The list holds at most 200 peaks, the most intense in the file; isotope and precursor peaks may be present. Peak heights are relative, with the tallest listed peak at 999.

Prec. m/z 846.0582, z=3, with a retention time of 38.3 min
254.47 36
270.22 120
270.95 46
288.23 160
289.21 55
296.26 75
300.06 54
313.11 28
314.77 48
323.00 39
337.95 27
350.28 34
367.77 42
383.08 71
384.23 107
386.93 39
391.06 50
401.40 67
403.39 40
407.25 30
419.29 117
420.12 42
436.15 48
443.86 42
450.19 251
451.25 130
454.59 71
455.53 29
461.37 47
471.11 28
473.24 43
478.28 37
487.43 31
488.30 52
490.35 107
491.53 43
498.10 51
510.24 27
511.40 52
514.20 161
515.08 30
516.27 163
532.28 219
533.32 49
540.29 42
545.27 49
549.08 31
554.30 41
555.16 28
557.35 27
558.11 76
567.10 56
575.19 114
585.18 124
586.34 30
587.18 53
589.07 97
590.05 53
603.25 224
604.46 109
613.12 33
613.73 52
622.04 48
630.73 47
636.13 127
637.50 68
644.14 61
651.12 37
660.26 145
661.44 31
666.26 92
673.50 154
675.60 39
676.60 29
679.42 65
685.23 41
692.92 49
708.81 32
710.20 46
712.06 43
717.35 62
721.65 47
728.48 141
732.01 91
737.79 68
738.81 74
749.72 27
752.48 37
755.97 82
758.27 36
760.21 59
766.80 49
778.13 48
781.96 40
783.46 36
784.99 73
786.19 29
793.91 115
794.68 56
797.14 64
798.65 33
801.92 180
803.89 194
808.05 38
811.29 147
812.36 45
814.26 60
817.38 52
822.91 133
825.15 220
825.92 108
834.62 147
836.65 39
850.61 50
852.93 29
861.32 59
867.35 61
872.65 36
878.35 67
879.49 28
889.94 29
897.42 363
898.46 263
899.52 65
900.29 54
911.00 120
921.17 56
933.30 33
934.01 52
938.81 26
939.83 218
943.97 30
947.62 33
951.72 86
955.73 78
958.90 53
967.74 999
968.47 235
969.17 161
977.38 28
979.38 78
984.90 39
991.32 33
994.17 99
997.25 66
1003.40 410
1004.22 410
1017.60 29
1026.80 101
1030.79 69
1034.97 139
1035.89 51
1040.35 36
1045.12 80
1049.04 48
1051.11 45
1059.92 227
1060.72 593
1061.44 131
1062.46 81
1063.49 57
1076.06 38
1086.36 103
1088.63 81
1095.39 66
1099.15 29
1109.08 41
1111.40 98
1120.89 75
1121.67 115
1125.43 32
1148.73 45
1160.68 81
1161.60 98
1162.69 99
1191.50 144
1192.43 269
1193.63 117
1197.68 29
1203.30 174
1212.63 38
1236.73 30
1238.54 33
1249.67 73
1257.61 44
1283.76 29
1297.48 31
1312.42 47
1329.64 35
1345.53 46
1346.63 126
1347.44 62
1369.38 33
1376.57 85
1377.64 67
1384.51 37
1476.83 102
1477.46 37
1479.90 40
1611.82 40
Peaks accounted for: 450.19 is y4+, 897.42 is y9+, 1161.60 is y11+ +TY, 1345.53 is y13+ +PS, 673.50 is y13++, 967.74 is y19++, 1003.40 is y20++ +A, 1059.92 is y21++ +L, 1203.30 is y24++ +SSI, 419.29 is b4+, 532.28 is b5+ +L, 603.25 is b6+ +A, 660.26 is b7+ +G, 717.35 is b8+ +G, 1191.50 is b12+, 514.20 is b5-H2O+, 585.18 is b6-H2O+, 811.29 is b16-H2O++, 1034.97 is b21-H2O++, 420.12 is b4+ M+1, 515.08 is b5-H2O+ M+1, 533.32 is b5+ M+1, 586.34 is b6-H2O+ M+1, 661.44 is b7+ M+1, 898.46 is y9+ M+1
Plausible peptides:
#1 MSSILAGGSC(+57.02)RAPSTYGGM(+15.99)SVTSSR: 0.99
Mods: carbamidomethylation on C10 and oxidation on M19
Molecular formula: C101H170N32O38S3
Monoisotopic mass: 2535.1516 Da
Error: +0.5 ppm
Matched intensity: 27%
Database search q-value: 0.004
From protein: Keratin, type I cytoskeletal 14 (Krt14, Q61781)
Protein positions: 27-51
Organism: Mus musculus

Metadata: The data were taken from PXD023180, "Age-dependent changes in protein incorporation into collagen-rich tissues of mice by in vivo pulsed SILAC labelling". The specimen is from Mus musculus. Peptides were produced with trypsin as the protease. These are CID spectra. Fragment m/z values are accurate only to about 0.5.